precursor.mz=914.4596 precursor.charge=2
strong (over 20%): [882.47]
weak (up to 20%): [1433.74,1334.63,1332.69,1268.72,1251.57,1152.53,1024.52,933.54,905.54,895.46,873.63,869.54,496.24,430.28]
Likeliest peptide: (+229.16)-TVM(+15.99)VQEGNVESAYR (confidence 0.90)
Explained intensity: 12%
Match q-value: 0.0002
Protein: Small ribosomal subunit protein bS21m (MRPS21, P82921)
Observed mass: 1826.905 Da
Fragment annotation: b2 at 430.28, y4 at 496.24, y8 at 895.46, a6 at 905.54, b6 at 933.54, y9 at 1024.52, y10 at 1152.53, y11 at 1251.57, b10 at 1332.69

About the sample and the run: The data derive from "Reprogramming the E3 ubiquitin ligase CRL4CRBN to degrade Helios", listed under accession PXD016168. This sample is of Homo sapiens origin. Conditions of this sample: run type: fraction series; strain: Jurkat; material: cells; health: T-cell acute lymphoblastic leukemia cell line; time: 4 hours; tmt channels: vehicle (DMSO) x3, ALV1 1 µM, ALV2 1 µM; fraction: 7. Peptides were produced with trypsin as the protease. Data were collected with CID fragmentation on Orbitrap Fusion Lumos. Low-resolution MS/MS; allow 0.5 m/z on fragment masses.